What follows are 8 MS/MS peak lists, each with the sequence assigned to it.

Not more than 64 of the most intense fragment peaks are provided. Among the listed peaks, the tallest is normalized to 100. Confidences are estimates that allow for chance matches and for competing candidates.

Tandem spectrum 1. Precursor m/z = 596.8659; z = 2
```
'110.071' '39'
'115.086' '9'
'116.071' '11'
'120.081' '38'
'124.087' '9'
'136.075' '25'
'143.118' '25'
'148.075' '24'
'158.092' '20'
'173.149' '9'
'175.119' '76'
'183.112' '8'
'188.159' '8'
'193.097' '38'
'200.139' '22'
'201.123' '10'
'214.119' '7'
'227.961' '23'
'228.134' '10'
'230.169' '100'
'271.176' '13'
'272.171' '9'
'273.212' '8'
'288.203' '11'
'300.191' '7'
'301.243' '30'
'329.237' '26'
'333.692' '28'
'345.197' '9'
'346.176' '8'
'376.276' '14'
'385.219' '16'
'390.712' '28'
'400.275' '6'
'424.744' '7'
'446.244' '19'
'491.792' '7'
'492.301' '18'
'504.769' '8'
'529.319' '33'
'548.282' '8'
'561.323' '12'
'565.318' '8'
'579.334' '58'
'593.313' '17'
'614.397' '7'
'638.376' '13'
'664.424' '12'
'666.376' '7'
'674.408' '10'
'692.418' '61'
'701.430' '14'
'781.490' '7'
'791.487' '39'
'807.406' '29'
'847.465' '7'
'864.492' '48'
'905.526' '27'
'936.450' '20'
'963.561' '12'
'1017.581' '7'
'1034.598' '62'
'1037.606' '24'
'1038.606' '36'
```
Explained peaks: immonium Y = 136.075; y1-NH3 = 158.092; y1 = 175.119; cleaved tag = 230.169; y2-NH3 = 271.176; y2 = 288.203; int. SLV = 300.191; a1 = 301.243; b1 = 329.237; y3-NH3 = 385.219; b2 = 492.301; b3-H2O = 561.323; b3 = 579.334; y5 = 614.397; a4 = 664.424; b4-H2O = 674.408; b4 = 692.418; y6 = 701.430; b5 = 791.487; y7-NH3 = 847.465; y7 = 864.492; b6 = 905.526
Candidates:
1) [TMT6plex]-VYSLVNLR (confidence 99%)
Mods: a TMT 6/10/11-plex tag on the N-terminus | Chemical formula: C52[13C]4H94N13[15N]O14 | Calculated mass: 1191.7178 Da | Measured neutral mass: 1191.717 Da

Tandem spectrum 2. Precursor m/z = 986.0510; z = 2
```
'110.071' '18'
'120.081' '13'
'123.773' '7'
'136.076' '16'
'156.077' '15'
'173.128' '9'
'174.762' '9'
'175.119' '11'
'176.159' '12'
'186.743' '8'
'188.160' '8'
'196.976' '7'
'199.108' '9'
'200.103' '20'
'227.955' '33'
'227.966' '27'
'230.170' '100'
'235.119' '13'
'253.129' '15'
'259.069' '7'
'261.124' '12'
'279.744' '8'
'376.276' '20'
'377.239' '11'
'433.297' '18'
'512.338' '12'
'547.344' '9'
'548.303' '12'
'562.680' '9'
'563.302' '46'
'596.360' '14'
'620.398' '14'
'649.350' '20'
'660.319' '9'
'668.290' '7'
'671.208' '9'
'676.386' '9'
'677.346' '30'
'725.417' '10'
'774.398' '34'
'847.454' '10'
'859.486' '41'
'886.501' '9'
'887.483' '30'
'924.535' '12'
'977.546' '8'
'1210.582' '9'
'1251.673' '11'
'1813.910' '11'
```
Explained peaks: immonium F = 120.081; immonium Y = 136.076; cleaved tag = 230.170; y1 = 376.276; b1 = 377.239; y2 = 433.297; b3 = 563.302; y3 = 596.360; b4 = 676.386; b6 = 847.454; y6 = 924.535; p-NH3^2 = 977.546
Candidates:
1) [TMT6plex]-FADIGNTVSLQYGK[TMT6plex] (confidence 99%)
Mods: a TMT 6/10/11-plex tag on the N-terminus and a TMT 6/10/11-plex tag on K14 | Chemical formula: C84[13C]8H145N19[15N]2O26 | Calculated mass: 1970.0879 Da | Measured neutral mass: 1970.087 Da

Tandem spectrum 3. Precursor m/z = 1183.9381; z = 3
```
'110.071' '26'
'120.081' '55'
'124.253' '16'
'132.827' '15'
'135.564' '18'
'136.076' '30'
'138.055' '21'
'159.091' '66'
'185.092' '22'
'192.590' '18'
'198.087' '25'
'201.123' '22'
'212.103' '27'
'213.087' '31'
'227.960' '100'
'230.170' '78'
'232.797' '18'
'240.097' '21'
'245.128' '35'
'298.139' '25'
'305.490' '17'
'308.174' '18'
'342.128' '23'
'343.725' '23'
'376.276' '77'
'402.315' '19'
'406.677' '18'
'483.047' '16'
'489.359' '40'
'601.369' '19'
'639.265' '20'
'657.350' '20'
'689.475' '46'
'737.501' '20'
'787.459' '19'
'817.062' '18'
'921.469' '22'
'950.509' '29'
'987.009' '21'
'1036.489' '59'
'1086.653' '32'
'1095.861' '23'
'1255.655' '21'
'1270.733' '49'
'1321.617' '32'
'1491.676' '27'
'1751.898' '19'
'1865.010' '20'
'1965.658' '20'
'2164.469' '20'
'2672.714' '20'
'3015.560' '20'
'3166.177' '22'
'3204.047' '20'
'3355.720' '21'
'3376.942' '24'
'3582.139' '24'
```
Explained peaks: immonium F = 120.081; immonium Y = 136.076; immonium W = 159.091; cleaved tag = 230.170; y1 = 376.276; y2 = 489.359; b4 = 657.350; y4 = 689.475; b6 = 921.469; b7 = 1036.489; y7 = 1086.653; y9 = 1270.733; b10 = 1321.617
Candidates:
1) [TMT6plex]-AQNNYTDVADFNWLSPDVPSPNWSLLK[TMT6plex] (confidence 90%)
Mods: a TMT 6/10/11-plex tag on the N-terminus and a TMT 6/10/11-plex tag on K27 | Chemical formula: C157[13C]8H243N37[15N]2O48 | Calculated mass: 3548.7982 Da | Measured neutral mass: 3548.792 Da

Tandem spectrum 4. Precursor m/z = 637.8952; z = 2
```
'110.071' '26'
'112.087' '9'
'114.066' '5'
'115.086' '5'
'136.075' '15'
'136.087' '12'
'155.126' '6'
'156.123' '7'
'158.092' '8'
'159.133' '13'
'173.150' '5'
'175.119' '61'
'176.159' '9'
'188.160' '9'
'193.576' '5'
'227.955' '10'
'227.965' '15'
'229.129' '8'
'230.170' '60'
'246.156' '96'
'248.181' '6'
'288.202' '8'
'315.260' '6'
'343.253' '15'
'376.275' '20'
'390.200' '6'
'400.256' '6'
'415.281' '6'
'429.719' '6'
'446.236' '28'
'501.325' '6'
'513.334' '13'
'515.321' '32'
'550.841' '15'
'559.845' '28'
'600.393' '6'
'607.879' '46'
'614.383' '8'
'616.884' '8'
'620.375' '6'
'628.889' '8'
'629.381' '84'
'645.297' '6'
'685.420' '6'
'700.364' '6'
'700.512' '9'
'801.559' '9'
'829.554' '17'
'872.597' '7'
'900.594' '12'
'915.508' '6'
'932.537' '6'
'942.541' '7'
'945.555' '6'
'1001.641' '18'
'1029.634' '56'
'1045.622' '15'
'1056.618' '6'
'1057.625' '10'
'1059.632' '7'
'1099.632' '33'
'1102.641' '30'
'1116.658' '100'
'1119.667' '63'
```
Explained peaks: immonium R-NH3 = 112.087; y1-NH3 = 158.092; y1 = 175.119; y2-NH3 = 229.129; cleaved tag = 230.170; y2 = 246.156; a1 = 315.260; b1 = 343.253; y4 = 446.236; b5^2 = 515.321; b6^2 = 550.841; p-H2O^2 = 628.889; p-NH3^2 = 629.381; b2 = 700.512; a3 = 801.559; b3 = 829.554; a4 = 872.597; b4 = 900.594; y6-NH3 = 915.508; y6 = 932.537; a5 = 1001.641; b5 = 1029.634
Candidates:
1) [TMT6plex]-LK[TMT6plex]EAEAR (confidence 99%)
Mods: a TMT 6/10/11-plex tag on the N-terminus and a TMT 6/10/11-plex tag on K2 | Chemical formula: C50[13C]8H101N13[15N]2O16 | Calculated mass: 1273.7760 Da | Measured neutral mass: 1273.776 Da

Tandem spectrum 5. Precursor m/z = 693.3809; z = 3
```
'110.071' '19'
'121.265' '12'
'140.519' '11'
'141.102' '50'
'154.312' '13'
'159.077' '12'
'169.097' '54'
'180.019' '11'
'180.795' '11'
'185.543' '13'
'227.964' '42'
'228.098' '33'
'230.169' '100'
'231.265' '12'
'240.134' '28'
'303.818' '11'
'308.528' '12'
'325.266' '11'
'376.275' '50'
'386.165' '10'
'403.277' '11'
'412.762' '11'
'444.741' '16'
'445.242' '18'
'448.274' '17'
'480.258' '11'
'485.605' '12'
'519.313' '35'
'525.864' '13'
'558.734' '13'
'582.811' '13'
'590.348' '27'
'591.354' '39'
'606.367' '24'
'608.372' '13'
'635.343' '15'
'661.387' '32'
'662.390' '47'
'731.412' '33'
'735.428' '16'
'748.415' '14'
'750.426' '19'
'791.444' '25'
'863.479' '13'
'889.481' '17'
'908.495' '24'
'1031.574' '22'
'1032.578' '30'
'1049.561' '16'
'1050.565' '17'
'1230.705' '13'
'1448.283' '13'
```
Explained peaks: cleaved tag = 230.169; y1 = 376.275; b2 = 448.274; b3 = 519.313; b4 = 590.348; y3 = 606.367; b5 = 661.387; b6 = 748.415; y6 = 791.444
Candidates:
1) [TMT6plex]-FAAAASASAAPAAGGATEK[TMT6plex] (confidence 90%)
Mods: a TMT 6/10/11-plex tag on the N-terminus and a TMT 6/10/11-plex tag on K19 | Chemical formula: C85[13C]8H150N22[15N]2O29 | Calculated mass: 2077.1210 Da | Measured neutral mass: 2077.121 Da

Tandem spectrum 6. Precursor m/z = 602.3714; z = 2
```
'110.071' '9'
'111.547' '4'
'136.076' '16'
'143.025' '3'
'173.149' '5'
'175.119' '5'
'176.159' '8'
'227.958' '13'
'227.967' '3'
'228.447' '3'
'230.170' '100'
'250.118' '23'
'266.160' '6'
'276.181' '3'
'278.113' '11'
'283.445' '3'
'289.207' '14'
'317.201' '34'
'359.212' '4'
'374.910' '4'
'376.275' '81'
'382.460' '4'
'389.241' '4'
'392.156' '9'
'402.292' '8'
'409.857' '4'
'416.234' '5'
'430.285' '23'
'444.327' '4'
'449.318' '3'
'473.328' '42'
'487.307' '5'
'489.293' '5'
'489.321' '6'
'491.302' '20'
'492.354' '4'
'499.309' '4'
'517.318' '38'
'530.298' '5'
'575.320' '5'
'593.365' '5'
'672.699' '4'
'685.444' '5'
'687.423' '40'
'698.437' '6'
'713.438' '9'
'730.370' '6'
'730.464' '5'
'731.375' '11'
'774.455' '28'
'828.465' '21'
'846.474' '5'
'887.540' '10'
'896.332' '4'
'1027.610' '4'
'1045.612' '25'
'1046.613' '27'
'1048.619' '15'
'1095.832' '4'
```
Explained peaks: cleaved tag = 230.170; a1 = 289.207; b1 = 317.201; y1 = 376.275; a2 = 402.292; b2 = 430.285; a3 = 489.321; y2 = 491.302; b3-H2O = 499.309; b3 = 517.318; p-H2O^2 = 593.365; a5 = 685.444; y4 = 687.423; b5 = 713.438; y5 = 774.455; b6 = 828.465; y6 = 887.540
Candidates:
1) [TMT6plex]-SLSPVDK[TMT6plex] (confidence 98%)
Mods: a TMT 6/10/11-plex tag on the N-terminus and a TMT 6/10/11-plex tag on K7 | Chemical formula: C48[13C]8H96N10[15N]2O16 | Calculated mass: 1202.7276 Da | Measured neutral mass: 1202.728 Da

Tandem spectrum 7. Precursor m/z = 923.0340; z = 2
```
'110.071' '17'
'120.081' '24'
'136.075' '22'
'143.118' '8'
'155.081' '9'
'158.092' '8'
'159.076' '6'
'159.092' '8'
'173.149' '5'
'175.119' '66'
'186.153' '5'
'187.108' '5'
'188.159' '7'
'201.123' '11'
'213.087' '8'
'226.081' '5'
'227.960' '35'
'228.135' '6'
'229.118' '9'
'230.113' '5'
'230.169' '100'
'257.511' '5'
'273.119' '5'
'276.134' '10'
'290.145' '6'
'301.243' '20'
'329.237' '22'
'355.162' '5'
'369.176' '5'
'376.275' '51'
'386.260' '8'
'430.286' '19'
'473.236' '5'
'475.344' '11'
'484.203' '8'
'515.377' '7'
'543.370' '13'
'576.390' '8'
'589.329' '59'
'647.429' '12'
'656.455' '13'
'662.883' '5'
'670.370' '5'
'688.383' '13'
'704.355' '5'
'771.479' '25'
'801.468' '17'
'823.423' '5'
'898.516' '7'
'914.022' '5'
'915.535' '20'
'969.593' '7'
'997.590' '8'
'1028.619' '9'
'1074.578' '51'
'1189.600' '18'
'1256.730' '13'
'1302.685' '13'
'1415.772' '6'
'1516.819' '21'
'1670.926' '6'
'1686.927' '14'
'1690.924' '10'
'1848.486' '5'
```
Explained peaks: y1-NH3 = 158.092; y1 = 175.119; int. VS = 187.108; int. SL = 201.123; int. LD = 229.118; cleaved tag = 230.169; y2-NH3 = 273.119; y2 = 290.145; a1 = 301.243; b1 = 329.237; b2 = 430.286; y4-NH3 = 473.236; a3 = 515.377; b3 = 543.370; y5 = 589.329; b4 = 656.455; y6 = 704.355; b5 = 771.479; p-H2O^2 = 914.022; b7 = 915.535; b8 = 1028.619; y10 = 1074.578; y11 = 1189.600; b10 = 1256.730; y12 = 1302.685; y13 = 1415.772; y14 = 1516.819; b14 = 1670.926
Candidates:
1) [TMT6plex]-VTLLDGSLLDVSIDR (confidence 99%)
Mods: a TMT 6/10/11-plex tag on the N-terminus | Chemical formula: C78[13C]4H142N19[15N]O27 | Calculated mass: 1844.0458 Da | Measured neutral mass: 1844.053 Da

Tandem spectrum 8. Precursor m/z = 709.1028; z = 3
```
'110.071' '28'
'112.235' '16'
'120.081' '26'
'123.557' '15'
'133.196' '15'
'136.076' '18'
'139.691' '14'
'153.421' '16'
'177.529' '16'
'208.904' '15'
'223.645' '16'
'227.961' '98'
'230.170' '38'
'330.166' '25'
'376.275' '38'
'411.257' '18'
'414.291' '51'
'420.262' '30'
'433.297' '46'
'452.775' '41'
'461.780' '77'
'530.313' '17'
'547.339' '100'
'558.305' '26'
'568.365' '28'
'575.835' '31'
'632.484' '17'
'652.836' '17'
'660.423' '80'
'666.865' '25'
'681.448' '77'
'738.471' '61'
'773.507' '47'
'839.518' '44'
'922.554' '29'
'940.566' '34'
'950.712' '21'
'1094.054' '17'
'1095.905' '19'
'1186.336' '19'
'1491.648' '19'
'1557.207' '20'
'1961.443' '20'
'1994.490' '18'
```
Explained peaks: cleaved tag = 230.170; int. TID = 330.166; y1 = 376.275; b2 = 414.291; y2 = 433.297; y3-NH3 = 530.313; y3 = 547.339; b4 = 568.365; y4 = 660.423; b5 = 681.448; b6 = 738.471; y5 = 773.507; b7 = 839.518; b8-H2O = 922.554; b8 = 940.566
Candidates:
1) [TMT6plex]-ALPGLGTTIDAILINGK[TMT6plex] (confidence 99%)
Mods: a TMT 6/10/11-plex tag on the N-terminus and a TMT 6/10/11-plex tag on K17 | Chemical formula: C91[13C]8H171N21[15N]2O27 | Calculated mass: 2124.2924 Da | Measured neutral mass: 2124.287 Da

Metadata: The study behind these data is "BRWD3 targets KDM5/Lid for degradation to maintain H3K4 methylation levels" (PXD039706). Origin (species): Drosophila melanogaster. Sample conditions: material: embryos; time: 18-24 h after egg laying; extract: anti-HA immunoprecipitation; mixed conditions: BRWD3-HA IP and Oregon-R control IP, 3 replicates each. Digested with trypsin. Instrument: Orbitrap Fusion (fragmentation by HCD).